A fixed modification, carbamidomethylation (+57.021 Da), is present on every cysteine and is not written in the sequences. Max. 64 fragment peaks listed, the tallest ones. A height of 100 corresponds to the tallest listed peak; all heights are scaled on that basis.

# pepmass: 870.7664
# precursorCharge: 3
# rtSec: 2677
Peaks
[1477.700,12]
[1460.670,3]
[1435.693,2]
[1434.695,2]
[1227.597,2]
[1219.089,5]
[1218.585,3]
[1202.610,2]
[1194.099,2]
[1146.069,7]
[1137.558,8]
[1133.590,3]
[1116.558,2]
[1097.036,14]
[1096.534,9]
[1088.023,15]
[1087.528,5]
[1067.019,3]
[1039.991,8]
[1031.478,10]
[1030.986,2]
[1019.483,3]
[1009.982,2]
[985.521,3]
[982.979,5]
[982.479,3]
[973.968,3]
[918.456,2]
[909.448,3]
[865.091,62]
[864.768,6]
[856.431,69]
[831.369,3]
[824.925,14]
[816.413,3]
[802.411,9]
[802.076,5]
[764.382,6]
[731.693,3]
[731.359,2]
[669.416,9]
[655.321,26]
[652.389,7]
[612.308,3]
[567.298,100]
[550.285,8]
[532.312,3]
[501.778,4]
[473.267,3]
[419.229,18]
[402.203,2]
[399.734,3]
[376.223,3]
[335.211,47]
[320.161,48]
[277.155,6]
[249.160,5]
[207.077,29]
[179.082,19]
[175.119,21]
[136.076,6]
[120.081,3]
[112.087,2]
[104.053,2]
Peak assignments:
y1 +R: 175.12
y5: 669.42
y5++: 335.21
y6++ +E: 399.73
y7++ +F: 473.27
y8++ +G: 501.78
y9 +M: 1133.59
y9++: 567.30
y13++: 824.93
y16++ +EAD: 982.48
y17++ +D: 1039.99
y18++ +L: 1096.53
y18+++: 731.36
y19++ +V: 1146.07
y19+++: 764.38
y20++ +L: 1202.61
y20+++: 802.08
b1 +[Carbamyl]-Y: 207.08
b2 +L: 320.16
b3 +V: 419.23
b4 +L: 532.31
b12: 1477.70
b20++: 1218.59
y5-NH3: 652.39
y8-NH3: 985.52
y9-NH3: 1116.56
y13-NH3++: 816.41
y15-NH3++: 909.45
y16-NH3++: 973.97
y17-H2O++: 1030.99
y17-NH3++: 1031.48
y18-H2O++: 1087.53
y18-NH3++: 1088.02
y19-NH3++: 1137.56
y20-NH3++: 1194.10
b12-NH3: 1460.67
a1: 179.08
precursor-H2O+++: 864.77
precursor-NH3+++: 865.09
imm M: 104.05
imm R-NH3: 112.09
imm F: 120.08
imm Y: 136.08
y18+++ isotope: 731.69
y20+++ isotope: 802.41
y16++ isotope: 982.98
y18++ isotope: 1097.04
b20++ isotope: 1219.09
Matches: {"[Carbamyl]-YLVLDEADRMLDMGFEPQIRR": "almost certain, 99%"}
Modified residues: carbamylation on the N-terminus
Calculated monoisotopic mass: 2609.2730 Da
Precursor error: +1.7 ppm
Matched intensity: 80%
Backbone bonds with an ion: 12 of 20
Residues the ladder does not order: E6-D8, R9-D12, P17-R20

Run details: The sample material stems from Homo sapiens. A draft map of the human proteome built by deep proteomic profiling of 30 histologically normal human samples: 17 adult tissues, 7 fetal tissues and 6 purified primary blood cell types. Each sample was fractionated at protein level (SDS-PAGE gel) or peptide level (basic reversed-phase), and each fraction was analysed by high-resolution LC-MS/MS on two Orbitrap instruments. Recorded for this sample: clinical group: histologically normal; time: fetal; material: ovary; extract: basic reversed-phase peptide fractionation; method: basic reversed-phase fractionation, LTQ Orbitrap Velos; fraction: 16. Digestion of the proteins employed trypsin. Fragmentation was carried out by HCD.